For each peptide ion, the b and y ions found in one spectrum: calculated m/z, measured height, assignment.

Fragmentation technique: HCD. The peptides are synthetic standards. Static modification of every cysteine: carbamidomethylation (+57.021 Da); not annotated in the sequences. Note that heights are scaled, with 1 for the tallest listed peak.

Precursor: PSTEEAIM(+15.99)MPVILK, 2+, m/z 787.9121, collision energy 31
(147.113 0.40) (y1+) / (185.092 0.46) (b2+) / (260.197 0.65) (y2+) / (286.140 0.24) (b3+) /
(373.281 0.35) (y3+) / (415.182 0.39) (b4+) / (472.349 0.05) (y4+) / (480.785 0.02) (y8++) /
(544.225 0.42) (b5+) / (569.402 1.00) (y5+) / (615.262 0.64) (b6+) / (645.346 0.01) (y11++) /
(700.443 0.42) (y6+) / (728.346 0.26) (b7+) / (847.478 0.68) (y7+) / (875.382 0.30) (b8+) /
(960.562 0.50) (y8+) / (1006.422 0.35) (b9+) / (1031.599 0.65) (y9+) / (1103.475 0.02) (b10+) /
(1160.642 0.43) (y10+) / (1202.543 0.22) (b11+) / (1289.684 0.23) (y11+) / (1315.627 0.07) (b12+) /
(1390.732 0.19) (y12+) / (1428.711 0.02) (b13+) / (1477.764 0.18) (y13+)

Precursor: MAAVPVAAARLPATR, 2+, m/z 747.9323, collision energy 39
(175.119 0.25) (y1+) / (203.085 0.53) (b2+) / (274.122 1.00) (b3+) / (373.190 0.02) (b4+) /
(444.257 0.08) (y4+) / (463.780 0.01) (y9++) / (470.243 0.01) (b5+) / (557.341 0.07) (y5+) /
(561.841 0.31) (y11++) / (611.375 0.07) (y12++) / (646.893 0.04) (y13++) / (682.412 0.04) (y14++) /
(938.524 0.03) (b10+) / (1122.674 0.19) (y11+) / (1221.743 0.01) (y12+)

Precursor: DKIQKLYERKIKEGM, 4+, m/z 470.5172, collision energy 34
(150.058 0.16) (y1+) / (207.080 0.05) (y2+) / (244.129 0.16) (b2+) / (287.837 0.02) (y7+++) /
(336.122 0.01) (y3+) / (357.213 0.11) (b3+) / (363.729 0.03) (b6++) / (422.901 0.08) (y10+++) /
(431.252 0.06) (y7++) / (464.217 0.07) (y4+) / (465.599 0.05) (y11+++) / (485.272 0.07) (b4+) /
(495.774 0.14) (y8++) / (508.285 0.04) (y12+++) / (545.980 0.34) (y13+++) / (577.301 1.00) (y5+) /
(577.305 1.00) (y9++) / (588.678 0.04) (y14+++) / (613.367 0.06) (b5+) / (633.847 0.58) (y10++) /
(697.895 0.33) (y11++) / (705.396 0.02) (y6+) / (761.924 0.11) (y12++)

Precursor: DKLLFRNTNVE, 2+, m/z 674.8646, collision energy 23
(148.060 0.04) (y1+) / (244.129 0.16) (b2+) / (247.129 0.09) (y2+) / (357.213 0.15) (b3+) /
(361.172 0.03) (y3+) / (462.219 0.01) (y4+) / (470.297 0.14) (b4+) / (494.782 0.03) (b8++) /
(551.804 0.27) (b9++) / (601.338 1.00) (b10++) / (617.351 0.19) (y10++) / (617.366 0.19) (b5+) /
(732.363 0.09) (y6+) / (773.467 0.03) (b6+) / (879.432 0.28) (y7+) / (887.510 0.03) (b7+) /
(988.557 0.04) (b8+) / (992.516 0.27) (y8+) / (1102.600 0.08) (b9+) / (1105.600 0.26) (y9+) /
(1201.669 0.02) (b10+)

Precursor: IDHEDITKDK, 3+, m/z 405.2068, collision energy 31
(147.113 0.55) (y1+) / (229.118 0.10) (b2+) / (246.145 0.07) (y4++) / (262.140 0.54) (y2+) /
(302.687 0.15) (y5++) / (305.627 0.11) (b5++) / (360.200 0.05) (y6++) / (366.177 0.14) (b3+) /
(390.235 0.27) (y3+) / (491.282 0.66) (y4+) / (493.251 0.70) (y8++) / (495.220 0.12) (b4+) /
(550.765 1.00) (y9++) / (604.366 0.12) (y5+) / (610.247 0.64) (b5+) / (719.393 0.25) (y6+) /
(723.331 0.07) (b6+) / (848.436 0.32) (y7+)

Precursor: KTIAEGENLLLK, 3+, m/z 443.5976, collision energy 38
(147.113 1.00) (y1+) / (187.144 0.15) (y3++) / (230.150 0.11) (b2+) / (260.197 0.85) (y2+) /
(272.160 0.02) (b5++) / (343.234 0.30) (b3+) / (373.281 0.42) (y3+) / (414.271 0.48) (b4+) /
(486.365 0.17) (y4+) / (543.314 0.12) (b5+) / (600.408 0.21) (y5+) / (729.378 0.06) (b7+) /
(786.472 0.11) (y7+) / (843.421 0.11) (b8+)

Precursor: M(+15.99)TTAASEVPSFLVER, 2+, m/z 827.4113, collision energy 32
(175.119 0.10) (y1+) / (249.090 0.43) (b2+) / (304.162 0.03) (y2+) / (350.138 0.09) (b3+) /
(403.230 0.04) (y3+) / (421.175 0.09) (b4+) / (492.212 0.06) (b5+) / (516.314 0.05) (y4+) /
(663.382 0.02) (y5+) / (708.287 0.03) (b7+) / (750.414 0.05) (y6+) / (847.467 1.00) (y7+) /
(946.536 0.34) (y8+) / (1075.578 0.23) (y9+) / (1162.610 0.61) (y10+) / (1233.647 0.48) (y11+) /
(1304.684 0.26) (y12+) / (1405.732 0.17) (y13+) / (1506.780 0.01) (y14+)

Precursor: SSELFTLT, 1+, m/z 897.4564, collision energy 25
(120.066 0.01) (y1+) / (175.071 0.05) (b2+) / (233.150 0.13) (y2+) / (304.114 0.51) (b3+) /
(334.197 0.07) (y3+) / (417.198 1.00) (b4+) / (481.266 0.27) (y4+) / (564.266 0.61) (b5+) /
(594.350 0.06) (y5+) / (665.314 0.63) (b6+) / (723.392 0.01) (y6+) / (778.398 0.32) (b7+)

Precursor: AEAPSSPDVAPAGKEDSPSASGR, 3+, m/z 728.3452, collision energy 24
(201.087 0.57) (b2+) / (272.124 0.32) (b3+) / (543.241 0.13) (b6+) / (574.294 0.21) (y6+) /
(629.805 0.11) (y13++) / (661.326 0.17) (y7+) / (665.323 0.14) (y14++) / (714.857 0.10) (y15++) /
(820.897 1.00) (y17++) / (864.413 0.23) (y18++) / (907.929 0.20) (y19++) / (956.456 0.91) (y20++) /
(991.974 0.27) (y21++)

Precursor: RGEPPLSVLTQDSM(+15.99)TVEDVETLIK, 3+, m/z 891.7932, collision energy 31
(147.113 0.38) (y1+) / (187.144 0.15) (y3++) / (260.197 0.16) (y2+) / (343.172 0.41) (b3+) /
(373.281 0.18) (y3+) / (474.329 0.14) (y4+) / (475.277 0.15) (b9++) / (525.801 0.33) (b10++) /
(650.362 0.35) (b6+) / (702.440 0.16) (y6+) / (737.394 0.47) (b7+) / (817.467 0.36) (y7+) /
(836.462 1.00) (b8+) / (946.509 0.67) (y8+) / (949.547 0.70) (b9+) / (1012.509 0.24) (y18++) /
(1050.594 0.23) (b10+) / (1146.625 0.31) (y10+) / (1293.661 0.34) (y11+) / (1293.680 0.34) (b12+) /
(1380.693 0.21) (y12+) / (1380.712 0.21) (b13+)